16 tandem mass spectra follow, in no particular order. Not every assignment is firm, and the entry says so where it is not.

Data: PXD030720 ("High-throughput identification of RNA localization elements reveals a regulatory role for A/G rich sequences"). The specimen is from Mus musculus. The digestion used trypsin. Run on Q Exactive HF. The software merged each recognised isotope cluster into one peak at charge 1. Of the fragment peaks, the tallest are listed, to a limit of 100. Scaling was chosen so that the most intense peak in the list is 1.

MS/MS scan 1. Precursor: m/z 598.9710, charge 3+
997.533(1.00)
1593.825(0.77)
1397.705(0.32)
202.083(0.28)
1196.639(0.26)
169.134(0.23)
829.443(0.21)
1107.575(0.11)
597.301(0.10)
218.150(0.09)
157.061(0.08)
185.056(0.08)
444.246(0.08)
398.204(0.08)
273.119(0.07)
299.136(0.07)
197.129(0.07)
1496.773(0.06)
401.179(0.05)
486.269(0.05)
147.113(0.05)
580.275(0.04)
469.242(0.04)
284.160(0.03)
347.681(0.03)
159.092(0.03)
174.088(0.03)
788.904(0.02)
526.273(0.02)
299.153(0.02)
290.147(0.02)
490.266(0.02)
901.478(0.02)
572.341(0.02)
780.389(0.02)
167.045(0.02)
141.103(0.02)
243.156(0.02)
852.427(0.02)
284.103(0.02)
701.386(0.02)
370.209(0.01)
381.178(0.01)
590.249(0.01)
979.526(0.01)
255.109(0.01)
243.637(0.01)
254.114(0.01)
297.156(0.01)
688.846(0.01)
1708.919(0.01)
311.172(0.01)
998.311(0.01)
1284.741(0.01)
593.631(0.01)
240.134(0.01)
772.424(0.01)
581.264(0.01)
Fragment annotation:
- y1, 147.113
- y2, 218.150
- y4, 444.246
- y5, 572.341
- y6, 701.386
- y7, 772.424
- y8, 829.443
- y10, 997.533
- y12, 1196.639
- y14, 1397.705
- y15, 1496.773
- y16, 1593.825
- b2, 202.083
- b3, 299.136
- b4, 398.204
- y10-18, 979.526
- y10-18(2+), 490.266
- y11-18, 1107.575
- y16-17(2+), 788.904
- b2-17, 185.056
- b4-17, 381.178
- b6-18, 581.264
- a2, 174.088
- a4, 370.209
- internal PV-28, 169.134
- internal PV, 197.129
- internal SNA-18, 255.109
- internal SNA, 273.119
- internal PVS, 284.160
- internal AQP, 297.156
- internal NPV, 311.172
- internal SNAQ, 401.179
- internal PVSNA, 469.242
- internal PVSNAQ, 597.301
Interpretation: SNPVSNAQPAGAEKPEAK - very strong

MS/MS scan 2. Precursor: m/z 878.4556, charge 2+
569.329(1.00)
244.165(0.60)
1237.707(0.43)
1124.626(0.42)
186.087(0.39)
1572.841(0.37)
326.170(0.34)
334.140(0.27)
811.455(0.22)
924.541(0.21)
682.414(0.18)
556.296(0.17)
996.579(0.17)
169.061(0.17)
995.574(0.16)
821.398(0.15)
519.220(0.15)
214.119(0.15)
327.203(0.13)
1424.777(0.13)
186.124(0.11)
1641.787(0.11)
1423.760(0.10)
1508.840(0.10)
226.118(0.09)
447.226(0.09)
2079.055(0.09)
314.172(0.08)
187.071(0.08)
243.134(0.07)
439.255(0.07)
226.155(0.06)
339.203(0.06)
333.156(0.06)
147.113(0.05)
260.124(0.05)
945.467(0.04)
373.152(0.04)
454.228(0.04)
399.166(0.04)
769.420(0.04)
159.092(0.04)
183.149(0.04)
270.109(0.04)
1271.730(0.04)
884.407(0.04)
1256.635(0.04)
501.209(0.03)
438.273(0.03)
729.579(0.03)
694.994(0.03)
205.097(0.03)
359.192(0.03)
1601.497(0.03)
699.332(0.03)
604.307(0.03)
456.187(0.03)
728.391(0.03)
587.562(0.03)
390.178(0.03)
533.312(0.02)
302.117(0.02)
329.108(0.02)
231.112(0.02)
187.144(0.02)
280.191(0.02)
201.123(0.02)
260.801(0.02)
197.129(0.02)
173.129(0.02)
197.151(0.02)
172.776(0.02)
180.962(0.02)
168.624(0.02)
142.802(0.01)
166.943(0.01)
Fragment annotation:
- y1, 147.113
- y2, 244.165
- y3, 359.192
- y5, 569.329
- y6, 682.414
- y7, 811.455
- y8, 924.541
- y9, 995.574
- y10, 1124.626
- y11, 1237.707
- y13, 1423.760
- b2, 186.087
- b3, 333.156
- b4, 390.178
- b5, 519.220
- b9, 945.467
- y2-18, 226.155
- b2-17, 169.061
- b4-17, 373.152
- b5-18, 501.209
- internal GE, 187.071
- internal FG, 205.097
- internal EI, 243.134
- internal IEA, 314.172
- internal PID, 326.170
- internal FGE, 334.140
- internal LPID, 439.255
- internal FGEI, 447.226
- y9 13C, 996.579
Interpretation: GQFGEIEAIELPIDPK - strong

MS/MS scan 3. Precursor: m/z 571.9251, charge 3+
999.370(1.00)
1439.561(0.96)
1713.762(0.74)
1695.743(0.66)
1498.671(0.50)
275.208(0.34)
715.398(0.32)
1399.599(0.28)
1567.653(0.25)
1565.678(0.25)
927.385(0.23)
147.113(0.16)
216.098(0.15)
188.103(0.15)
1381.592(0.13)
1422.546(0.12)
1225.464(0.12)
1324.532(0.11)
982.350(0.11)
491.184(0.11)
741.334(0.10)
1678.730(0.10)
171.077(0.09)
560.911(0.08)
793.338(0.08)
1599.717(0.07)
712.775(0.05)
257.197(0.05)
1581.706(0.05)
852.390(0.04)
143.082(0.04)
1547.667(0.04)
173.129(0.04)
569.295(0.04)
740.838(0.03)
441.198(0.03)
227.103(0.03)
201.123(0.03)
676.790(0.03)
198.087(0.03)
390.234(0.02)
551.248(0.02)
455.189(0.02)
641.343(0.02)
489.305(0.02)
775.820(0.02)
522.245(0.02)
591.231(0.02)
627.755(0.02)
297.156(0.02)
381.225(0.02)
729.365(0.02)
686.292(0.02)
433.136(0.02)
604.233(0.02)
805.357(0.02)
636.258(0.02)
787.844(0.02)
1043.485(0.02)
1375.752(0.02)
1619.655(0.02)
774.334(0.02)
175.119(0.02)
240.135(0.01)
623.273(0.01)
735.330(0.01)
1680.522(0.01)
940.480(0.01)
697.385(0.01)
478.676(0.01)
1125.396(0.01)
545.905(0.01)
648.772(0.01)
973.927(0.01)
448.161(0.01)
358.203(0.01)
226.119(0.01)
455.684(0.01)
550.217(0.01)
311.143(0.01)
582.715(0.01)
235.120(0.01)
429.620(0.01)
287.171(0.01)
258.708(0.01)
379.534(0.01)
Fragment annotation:
- y1, 147.113
- y2, 275.208
- y3, 390.234
- y4, 489.305
- y6, 715.398
- y6(2+), 358.203
- y13, 1399.599
- y14, 1498.671
- y15, 1599.717
- b2, 216.098
- b10, 999.370
- b12, 1225.464
- b13, 1324.532
- b14, 1439.561
- b15, 1567.653
- y2-18, 257.197
- y6-18, 697.385
- y13-18, 1381.592
- y14-18(2+), 740.838
- y15-18, 1581.706
- b2-18, 198.087
- b3-18, 297.156
- b10-17, 982.350
- b14-17, 1422.546
- b15-17(2+), 775.820
- a2, 188.103
- a3, 287.171
- precursor, 1713.762
- internal TV-28, 173.129
- internal TV, 201.123
- internal PE, 227.103
- internal PEVD, 441.198
- internal PEVDK, 569.295
Interpretation: NTVTQSASGDPEVDKK plus a calcium ion in place of two protons (+37.947 Da), site not determined - strong

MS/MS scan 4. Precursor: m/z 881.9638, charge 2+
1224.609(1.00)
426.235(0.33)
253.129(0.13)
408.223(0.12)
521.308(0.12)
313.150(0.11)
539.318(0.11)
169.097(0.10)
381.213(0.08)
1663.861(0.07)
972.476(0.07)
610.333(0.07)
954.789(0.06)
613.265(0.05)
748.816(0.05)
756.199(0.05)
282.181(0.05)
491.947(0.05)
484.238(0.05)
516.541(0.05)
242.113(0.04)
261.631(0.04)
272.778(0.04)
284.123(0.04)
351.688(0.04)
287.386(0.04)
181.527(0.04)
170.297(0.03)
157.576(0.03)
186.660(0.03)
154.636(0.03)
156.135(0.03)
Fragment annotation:
- y2, 253.129
- y5, 610.333
- y11, 1224.609
- b3, 242.113
- b4, 313.150
- b5, 426.235
- b6, 539.318
- b5-18, 408.223
- b6-18, 521.308
- internal PA, 169.097
- internal PAL, 282.181
- internal PSTPT, 484.238
Interpretation: GSPALLPSTPTMPLFPH - strong

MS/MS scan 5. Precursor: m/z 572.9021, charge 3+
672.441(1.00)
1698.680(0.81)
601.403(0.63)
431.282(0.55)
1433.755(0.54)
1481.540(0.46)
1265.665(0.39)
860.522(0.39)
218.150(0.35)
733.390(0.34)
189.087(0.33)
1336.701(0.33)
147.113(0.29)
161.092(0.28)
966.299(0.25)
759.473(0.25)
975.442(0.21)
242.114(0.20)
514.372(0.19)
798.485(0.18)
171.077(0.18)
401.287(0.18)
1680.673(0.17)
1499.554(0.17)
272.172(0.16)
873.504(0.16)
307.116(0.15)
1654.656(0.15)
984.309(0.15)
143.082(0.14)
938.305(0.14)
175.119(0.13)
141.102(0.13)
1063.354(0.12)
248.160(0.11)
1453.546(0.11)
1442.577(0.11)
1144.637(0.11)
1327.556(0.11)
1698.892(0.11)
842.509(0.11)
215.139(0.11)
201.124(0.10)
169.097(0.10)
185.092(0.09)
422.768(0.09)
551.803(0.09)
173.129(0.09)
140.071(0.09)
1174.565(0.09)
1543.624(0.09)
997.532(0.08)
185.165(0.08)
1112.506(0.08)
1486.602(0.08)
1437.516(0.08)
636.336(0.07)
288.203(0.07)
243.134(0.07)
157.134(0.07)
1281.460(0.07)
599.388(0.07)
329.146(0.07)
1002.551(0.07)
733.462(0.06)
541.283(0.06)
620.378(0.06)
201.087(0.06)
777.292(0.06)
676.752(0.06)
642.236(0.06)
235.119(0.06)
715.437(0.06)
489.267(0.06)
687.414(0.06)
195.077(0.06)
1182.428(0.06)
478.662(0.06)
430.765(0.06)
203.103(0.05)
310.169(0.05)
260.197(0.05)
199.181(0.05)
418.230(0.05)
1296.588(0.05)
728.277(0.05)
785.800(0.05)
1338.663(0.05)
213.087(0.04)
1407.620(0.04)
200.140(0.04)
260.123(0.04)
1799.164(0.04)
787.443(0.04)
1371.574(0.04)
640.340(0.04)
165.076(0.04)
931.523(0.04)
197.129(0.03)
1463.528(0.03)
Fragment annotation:
- y1, 147.113
- y2, 218.150
- y4, 418.230
- y5, 489.267
- y6, 636.336
- y7, 733.390
- y13, 1371.574
- y14, 1486.602
- b9, 984.309
- b14, 1499.554
- y2-18, 200.140
- y2-17, 201.124
- b2-18, 213.087
- b9-18, 966.299
- b10-18, 1063.354
- b12-18, 1281.460
- b14-18, 1481.540
- a2, 203.103
Interpretation: ETDGSETPEPFAAEAK with a calcium ion in place of two protons (+37.947 Da) (unlocalised) - strong

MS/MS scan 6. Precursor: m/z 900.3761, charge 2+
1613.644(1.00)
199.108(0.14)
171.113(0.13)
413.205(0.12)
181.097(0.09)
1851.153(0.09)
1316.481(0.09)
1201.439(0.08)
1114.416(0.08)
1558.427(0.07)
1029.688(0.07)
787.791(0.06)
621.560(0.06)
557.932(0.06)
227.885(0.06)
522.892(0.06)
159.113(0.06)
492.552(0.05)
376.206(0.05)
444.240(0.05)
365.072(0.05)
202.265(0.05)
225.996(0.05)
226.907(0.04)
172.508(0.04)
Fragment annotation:
- y10, 1114.416
- y11, 1201.439
- y12, 1316.481
- y15, 1613.644
- a2, 159.113
- internal PT-28, 171.113
- internal PT-18, 181.097
- internal PT, 199.108
- internal PTVD, 413.205
Interpretation: SVPTVDSGN[Deamidated]EDDDSSFK - moderate

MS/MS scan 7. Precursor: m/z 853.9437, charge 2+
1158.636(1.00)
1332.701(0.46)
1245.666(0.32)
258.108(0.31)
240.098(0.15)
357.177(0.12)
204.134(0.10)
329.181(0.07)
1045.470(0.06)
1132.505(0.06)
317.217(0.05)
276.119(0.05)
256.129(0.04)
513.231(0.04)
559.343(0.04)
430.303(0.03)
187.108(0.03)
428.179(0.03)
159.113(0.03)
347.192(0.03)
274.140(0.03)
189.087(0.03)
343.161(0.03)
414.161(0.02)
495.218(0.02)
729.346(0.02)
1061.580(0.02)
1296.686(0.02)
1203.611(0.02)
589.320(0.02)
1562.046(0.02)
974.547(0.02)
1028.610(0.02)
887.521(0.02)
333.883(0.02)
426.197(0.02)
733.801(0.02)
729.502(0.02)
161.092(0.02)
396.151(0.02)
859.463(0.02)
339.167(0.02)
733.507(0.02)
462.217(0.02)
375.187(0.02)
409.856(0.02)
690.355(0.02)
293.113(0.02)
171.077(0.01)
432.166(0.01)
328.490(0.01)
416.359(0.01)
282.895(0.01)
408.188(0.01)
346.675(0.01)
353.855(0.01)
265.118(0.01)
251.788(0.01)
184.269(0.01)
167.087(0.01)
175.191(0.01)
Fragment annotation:
- y2, 204.134
- y3, 317.217
- y4, 430.303
- y5, 559.343
- y9, 887.521
- y10, 974.547
- y11, 1061.580
- y12, 1158.636
- y13, 1245.666
- y14, 1332.701
- b2, 189.087
- b3, 276.119
- b4, 375.187
- b5, 462.217
- y2-17, 187.108
- b2-18, 171.077
- b3-18, 258.108
- b4-18, 357.177
- a2, 161.092
- a4, 347.192
- internal SSV-18, 256.129
- internal SSV, 274.140
- internal GSLA, 329.181
Interpretation: TSSVSSPSSGSLAELLGK - very strong

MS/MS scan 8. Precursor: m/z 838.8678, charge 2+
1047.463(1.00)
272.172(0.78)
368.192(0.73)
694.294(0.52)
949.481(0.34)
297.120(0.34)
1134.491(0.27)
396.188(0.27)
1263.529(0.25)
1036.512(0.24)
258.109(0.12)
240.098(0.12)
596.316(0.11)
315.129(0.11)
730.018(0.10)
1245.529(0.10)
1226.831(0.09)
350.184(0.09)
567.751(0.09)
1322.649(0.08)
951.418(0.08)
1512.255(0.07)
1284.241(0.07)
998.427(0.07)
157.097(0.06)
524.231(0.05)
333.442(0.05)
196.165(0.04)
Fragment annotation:
- y2, 272.172
- y6, 694.294
- y10, 1047.463
- y10(2+), 524.231
- y11, 1134.491
- y11(2+), 567.751
- y12, 1263.529
- b2, 258.109
- b3, 315.129
- y6-98, 596.316
- y10-98, 949.481
- y11-98, 1036.512
- y12-18, 1245.529
- b2-18, 240.098
- b3-18, 297.120
- b4-18, 396.188
- internal GV, 157.097
- internal AQPA, 368.192
Interpretation: EQGVESPGAQPASS[Phospho]PR - strong

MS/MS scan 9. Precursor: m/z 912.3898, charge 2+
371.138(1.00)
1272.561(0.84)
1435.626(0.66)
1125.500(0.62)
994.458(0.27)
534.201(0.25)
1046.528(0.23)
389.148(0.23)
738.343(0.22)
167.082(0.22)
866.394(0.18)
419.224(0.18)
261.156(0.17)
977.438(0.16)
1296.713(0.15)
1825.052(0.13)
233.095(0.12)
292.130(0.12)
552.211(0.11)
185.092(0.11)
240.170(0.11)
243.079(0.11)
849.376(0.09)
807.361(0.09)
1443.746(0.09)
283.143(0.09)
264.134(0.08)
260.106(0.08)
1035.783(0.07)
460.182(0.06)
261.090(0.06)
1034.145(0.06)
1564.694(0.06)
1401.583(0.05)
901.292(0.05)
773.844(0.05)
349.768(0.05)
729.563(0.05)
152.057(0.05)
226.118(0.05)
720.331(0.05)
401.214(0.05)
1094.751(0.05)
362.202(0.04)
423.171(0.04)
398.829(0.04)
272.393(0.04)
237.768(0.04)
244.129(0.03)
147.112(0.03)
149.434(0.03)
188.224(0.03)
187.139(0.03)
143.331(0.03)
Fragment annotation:
- y1, 147.112
- y2, 261.156
- y3, 362.202
- y4, 419.224
- y6, 738.343
- y7, 866.394
- y8, 994.458
- y9, 1125.500
- y10, 1272.561
- y11, 1435.626
- b2, 261.090
- b3, 389.148
- b4, 552.211
- y2-17, 244.129
- y4-18, 401.214
- y6-18, 720.331
- y7-17, 849.376
- y8-17, 977.438
- b2-18, 243.079
- b3-18, 371.138
- b4-18, 534.201
- a2, 233.095
- internal MQ, 260.106
- internal QY-28, 264.134
- internal QY, 292.130
- internal MQY, 423.171
Interpretation: EMQYFMQQW[Dioxidation]TGTNK - strong

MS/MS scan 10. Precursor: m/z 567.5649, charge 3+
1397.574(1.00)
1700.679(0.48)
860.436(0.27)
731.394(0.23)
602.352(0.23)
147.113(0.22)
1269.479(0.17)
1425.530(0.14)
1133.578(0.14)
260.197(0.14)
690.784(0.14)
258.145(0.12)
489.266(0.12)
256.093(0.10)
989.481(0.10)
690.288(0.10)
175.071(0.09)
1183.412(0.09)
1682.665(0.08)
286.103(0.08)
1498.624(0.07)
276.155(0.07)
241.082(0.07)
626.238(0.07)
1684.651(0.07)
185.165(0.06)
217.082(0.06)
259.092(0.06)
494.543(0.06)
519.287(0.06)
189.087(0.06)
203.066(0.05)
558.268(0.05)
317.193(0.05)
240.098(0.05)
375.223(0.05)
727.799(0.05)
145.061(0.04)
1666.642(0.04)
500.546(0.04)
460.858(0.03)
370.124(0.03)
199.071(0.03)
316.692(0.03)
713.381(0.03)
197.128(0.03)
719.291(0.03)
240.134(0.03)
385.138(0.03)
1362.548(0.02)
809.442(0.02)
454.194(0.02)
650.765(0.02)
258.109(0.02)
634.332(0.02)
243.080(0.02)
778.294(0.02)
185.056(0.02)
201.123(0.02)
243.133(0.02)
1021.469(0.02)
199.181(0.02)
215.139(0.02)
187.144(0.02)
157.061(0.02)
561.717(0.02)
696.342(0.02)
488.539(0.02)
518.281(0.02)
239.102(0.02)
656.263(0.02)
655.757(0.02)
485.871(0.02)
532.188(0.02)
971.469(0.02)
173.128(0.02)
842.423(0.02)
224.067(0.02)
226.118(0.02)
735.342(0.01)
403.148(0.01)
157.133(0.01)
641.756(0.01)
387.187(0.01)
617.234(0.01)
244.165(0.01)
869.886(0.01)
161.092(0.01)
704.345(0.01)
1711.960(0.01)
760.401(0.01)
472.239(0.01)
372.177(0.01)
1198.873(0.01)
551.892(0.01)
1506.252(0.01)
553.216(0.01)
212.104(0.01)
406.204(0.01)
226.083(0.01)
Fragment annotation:
- y1, 147.113
- y2, 276.155
- y4, 518.281
- y6, 704.345
- y11(2+), 650.765
- y12, 1397.574
- y13, 1498.624
- b2, 203.066
- b11, 1183.412
- b13, 1425.530
- y2-18, 258.145
- y3-18, 387.187
- y11-18(2+), 641.756
- y12-18(2+), 690.288
- y12-17(2+), 690.784
- b2-18, 185.056
- b3-18, 286.103
- a2, 175.071
- precursor, 1700.679
- internal ELE, 372.177
Interpretation: DSTPVEESNGELEEK and a calcium ion in place of two protons (+37.947 Da), position not fixed by the fragments - strong

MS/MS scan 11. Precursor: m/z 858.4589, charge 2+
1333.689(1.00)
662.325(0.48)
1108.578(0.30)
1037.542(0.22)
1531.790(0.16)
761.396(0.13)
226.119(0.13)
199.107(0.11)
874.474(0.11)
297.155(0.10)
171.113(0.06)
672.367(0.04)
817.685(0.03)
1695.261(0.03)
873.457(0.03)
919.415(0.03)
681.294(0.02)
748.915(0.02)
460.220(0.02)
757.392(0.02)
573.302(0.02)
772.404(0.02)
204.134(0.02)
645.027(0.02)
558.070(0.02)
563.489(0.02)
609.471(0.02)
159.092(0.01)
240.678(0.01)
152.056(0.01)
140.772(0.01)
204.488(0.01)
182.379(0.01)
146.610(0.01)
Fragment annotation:
- y5, 662.325
- y6, 761.396
- y7, 874.474
- y8, 1037.542
- y9, 1108.578
- y11, 1333.689
- y13, 1531.790
- y13-18(2+), 757.392
- internal PT-28, 171.113
- internal PT, 199.107
- internal PQ, 226.119
- internal PQA, 297.155
- internal PQAY, 460.220
- internal PQAYL, 573.302
- internal PQAYLV, 672.367
Interpretation: LAPTPQAYLVPENFR - very strong

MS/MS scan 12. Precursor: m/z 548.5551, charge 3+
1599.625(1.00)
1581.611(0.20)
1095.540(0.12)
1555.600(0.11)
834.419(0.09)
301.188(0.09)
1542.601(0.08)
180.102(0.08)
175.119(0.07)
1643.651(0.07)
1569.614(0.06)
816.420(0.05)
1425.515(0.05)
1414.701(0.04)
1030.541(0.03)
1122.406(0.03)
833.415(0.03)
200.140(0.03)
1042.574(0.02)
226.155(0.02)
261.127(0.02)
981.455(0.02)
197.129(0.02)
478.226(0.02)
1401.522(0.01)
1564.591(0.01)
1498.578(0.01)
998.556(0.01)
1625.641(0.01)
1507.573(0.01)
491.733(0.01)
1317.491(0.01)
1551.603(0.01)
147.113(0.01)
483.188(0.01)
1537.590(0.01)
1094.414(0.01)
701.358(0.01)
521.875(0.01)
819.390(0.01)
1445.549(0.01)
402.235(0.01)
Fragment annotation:
- y1, 175.119
- y4, 478.226
- y11, 1317.491
- y12, 1445.549
- y13, 1542.601
- precursor, 1643.651
Interpretation: TPQASTYSYETSDR plus a calcium ion in place of two protons (+37.947 Da), site not determined - weak

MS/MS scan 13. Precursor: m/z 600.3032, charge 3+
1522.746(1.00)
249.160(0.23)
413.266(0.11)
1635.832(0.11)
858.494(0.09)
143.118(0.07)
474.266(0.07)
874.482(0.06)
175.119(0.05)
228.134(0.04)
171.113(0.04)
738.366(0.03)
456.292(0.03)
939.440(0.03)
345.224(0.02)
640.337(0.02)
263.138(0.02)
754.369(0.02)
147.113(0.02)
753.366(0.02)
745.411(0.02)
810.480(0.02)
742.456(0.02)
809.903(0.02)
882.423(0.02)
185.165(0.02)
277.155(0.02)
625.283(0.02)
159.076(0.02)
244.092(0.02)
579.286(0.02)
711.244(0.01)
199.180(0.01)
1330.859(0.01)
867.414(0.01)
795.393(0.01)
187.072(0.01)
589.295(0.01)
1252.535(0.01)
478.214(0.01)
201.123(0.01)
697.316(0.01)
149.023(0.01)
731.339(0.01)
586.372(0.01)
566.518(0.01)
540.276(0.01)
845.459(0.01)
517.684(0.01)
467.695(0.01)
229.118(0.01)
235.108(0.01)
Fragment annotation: none made
Interpretation: unassigned

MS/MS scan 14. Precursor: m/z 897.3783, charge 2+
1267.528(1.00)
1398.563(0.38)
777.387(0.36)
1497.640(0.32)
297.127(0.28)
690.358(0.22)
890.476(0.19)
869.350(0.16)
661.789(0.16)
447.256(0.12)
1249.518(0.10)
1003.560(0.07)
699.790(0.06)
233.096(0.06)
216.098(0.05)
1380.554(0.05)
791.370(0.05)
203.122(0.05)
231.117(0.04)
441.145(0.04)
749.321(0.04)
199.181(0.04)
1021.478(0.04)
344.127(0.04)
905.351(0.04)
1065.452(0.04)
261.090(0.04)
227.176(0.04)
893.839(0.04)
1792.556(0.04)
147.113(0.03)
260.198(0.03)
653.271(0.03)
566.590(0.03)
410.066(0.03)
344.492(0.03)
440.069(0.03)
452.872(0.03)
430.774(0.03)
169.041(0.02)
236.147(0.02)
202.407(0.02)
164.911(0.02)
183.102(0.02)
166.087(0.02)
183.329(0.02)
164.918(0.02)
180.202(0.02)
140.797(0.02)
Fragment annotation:
- y1, 166.087
- y2, 297.127
- b2, 261.090
- b8, 869.350
- b10, 1065.452
- b12, 1267.528
- b13, 1398.563
- b13(2+), 699.790
- b14, 1497.640
- b14(2+), 749.321
- b3-18, 344.127
- b12-18, 1249.518
- b13-18, 1380.554
- a2, 233.096
- internal MV-28, 203.122
- internal MV, 231.117
Interpretation: EMTDPSHAPVSDMVMF - strong

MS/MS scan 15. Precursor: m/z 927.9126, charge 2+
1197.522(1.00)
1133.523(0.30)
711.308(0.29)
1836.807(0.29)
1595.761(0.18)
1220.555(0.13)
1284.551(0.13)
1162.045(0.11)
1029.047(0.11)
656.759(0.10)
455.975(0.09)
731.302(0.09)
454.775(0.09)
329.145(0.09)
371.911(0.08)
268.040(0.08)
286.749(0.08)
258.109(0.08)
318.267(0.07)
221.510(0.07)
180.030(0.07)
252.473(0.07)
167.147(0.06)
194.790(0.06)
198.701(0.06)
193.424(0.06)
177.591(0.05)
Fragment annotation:
- y6, 711.308
- y10, 1197.522
- y11, 1284.551
- b2, 258.109
- b3, 329.145
- y10-64, 1133.523
- y11-64, 1220.555
Interpretation: QEAELSPEM[Oxidation]ISSGSW[Dioxidation]R - very weak

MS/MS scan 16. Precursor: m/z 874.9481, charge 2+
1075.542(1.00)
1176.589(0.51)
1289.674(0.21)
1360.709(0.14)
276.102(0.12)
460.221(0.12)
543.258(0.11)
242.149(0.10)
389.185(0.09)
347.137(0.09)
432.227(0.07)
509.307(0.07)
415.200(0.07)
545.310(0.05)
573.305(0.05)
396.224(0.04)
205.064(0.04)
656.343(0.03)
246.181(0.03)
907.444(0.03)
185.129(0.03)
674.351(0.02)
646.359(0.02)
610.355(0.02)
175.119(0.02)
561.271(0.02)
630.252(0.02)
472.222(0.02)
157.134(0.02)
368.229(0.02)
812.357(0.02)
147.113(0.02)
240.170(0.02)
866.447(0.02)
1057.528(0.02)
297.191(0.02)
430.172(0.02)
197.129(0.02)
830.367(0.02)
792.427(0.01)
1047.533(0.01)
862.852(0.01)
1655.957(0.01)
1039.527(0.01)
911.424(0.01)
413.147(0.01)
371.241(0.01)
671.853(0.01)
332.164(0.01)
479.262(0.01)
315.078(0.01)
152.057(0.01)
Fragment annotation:
- y1, 147.113
- y2, 246.181
- y6, 792.427
- y7, 907.444
- y9, 1075.542
- y10, 1176.589
- y11, 1289.674
- y12, 1360.709
- b2, 185.129
- b3, 242.149
- b4, 389.185
- b5, 460.221
- b6, 573.305
- b7, 674.351
- y9-18, 1057.528
- y12-18(2+), 671.853
- b5-64, 396.224
- b6-64, 509.307
- b7-64, 610.355
- b7-18, 656.343
- a2, 157.134
- a5, 432.227
- a6, 545.310
- a7, 646.359
- internal GM[Oxidation], 205.064
- internal AGM[Oxidation], 276.102
- internal M[Oxidation]AL, 332.164
- internal W[Dioxidation]Q, 347.137
- internal PADW[Dioxidation]Q, 630.252
Interpretation: LAGM[Oxidation]ALTPADW[Dioxidation]QTVVK - strong